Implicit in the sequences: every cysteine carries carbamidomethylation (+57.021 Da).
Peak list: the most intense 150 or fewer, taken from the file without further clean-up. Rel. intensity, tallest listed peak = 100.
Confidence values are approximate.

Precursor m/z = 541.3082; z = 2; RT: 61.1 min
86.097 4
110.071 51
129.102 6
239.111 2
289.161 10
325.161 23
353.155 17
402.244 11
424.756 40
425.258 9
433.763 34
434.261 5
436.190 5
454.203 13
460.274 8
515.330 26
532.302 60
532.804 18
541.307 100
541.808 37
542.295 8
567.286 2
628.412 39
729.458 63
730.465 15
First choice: SGAHTIIIGGR (secure)
Elemental formula: C46H80N16O14
Calculated monoisotopic mass: 1080.6040 Da
Precursor error: -2.0 ppm
Matched intensity: 98%
Peak annotations: y3 at 289.161; y4 at 402.244; y5 at 515.330; y6 at 628.412; y7 at 729.458; y8(2+) at 433.763; b4 at 353.155; b5 at 454.203; b6 at 567.286; y8-H2O(2+) at 424.756; y9-H2O(2+) at 460.274; b5-H2O at 436.190; a4 at 325.161; precursor-H2O(2+) at 532.302; precursor(2+) at 541.307; int HT at 239.111; imm(L/I) at 86.097; imm(H) at 110.071; y8-H2O(2+)+i at 425.258; y8(2+)+i at 434.261; precursor-H2O(2+)+i at 532.804; precursor(2+)+i at 541.808; y7+i at 730.465

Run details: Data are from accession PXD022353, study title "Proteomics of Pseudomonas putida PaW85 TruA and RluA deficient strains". The sample was sourced from Pseudomonas putida KT2440. Recorded for this sample: strain: PaW85 (KT2440 isogenic); material: whole cells; genotype: rluA deletion; medium: M9 glucose + casamino acids; time: mid-log phase. Proteins were digested with trypsin. The mass spectrometer was LTQ Orbitrap XL.